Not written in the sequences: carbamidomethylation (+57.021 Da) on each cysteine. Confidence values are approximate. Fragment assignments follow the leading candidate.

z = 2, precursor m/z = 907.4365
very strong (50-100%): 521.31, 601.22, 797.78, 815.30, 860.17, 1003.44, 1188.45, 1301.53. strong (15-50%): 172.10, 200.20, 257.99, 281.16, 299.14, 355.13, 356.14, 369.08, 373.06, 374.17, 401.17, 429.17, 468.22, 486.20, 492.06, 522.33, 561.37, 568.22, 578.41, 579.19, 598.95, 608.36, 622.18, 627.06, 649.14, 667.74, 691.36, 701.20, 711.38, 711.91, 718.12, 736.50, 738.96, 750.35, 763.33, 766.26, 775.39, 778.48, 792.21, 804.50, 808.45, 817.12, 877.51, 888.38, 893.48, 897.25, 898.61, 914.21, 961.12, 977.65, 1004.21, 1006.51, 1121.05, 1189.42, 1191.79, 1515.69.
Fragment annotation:
| m/z | ion |
|---|---|
| 172.10 | a2 |
| 200.20 | b2 |
| 281.16 | b3-H2O |
| 299.14 | b3 |
| 356.14 | y4-H2O |
| 369.08 | b4-NH3 |
| 521.31 | y5 |
| 522.33 | y5 13C |
| 691.36 | y7 |
| 808.45 | b8 |
| 877.51 | y9 |
| 898.61 | parent-H2O²⁺ |
| 1006.51 | y10 |
| 1515.69 | y15 |
Candidates, best first:
- QAVSSSM[Oxidation]TEDAAVFGGLK - strong
Mods: oxidation on M7
Elemental formula: C76H124N20O29S
Explained intensity: 22%
Protein match: Nitrogenase molybdenum-iron protein beta chain (nifK, O84930)
Position in protein: 111-128
Species: Trichodesmium erythraeum
Order not shown by the fragments: Q1-A2, S4-T8, D10-A11, A12-V13, F14-K18

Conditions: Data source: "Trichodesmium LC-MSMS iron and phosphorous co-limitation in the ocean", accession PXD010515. The sample analysed here came from Trichodesmium erythraeum IMS101. Experimental condition: strain: IMS101. Digestion enzyme: trypsin. Instrument | Orbitrap Fusion. Fragment tolerance: 0.5 m/z.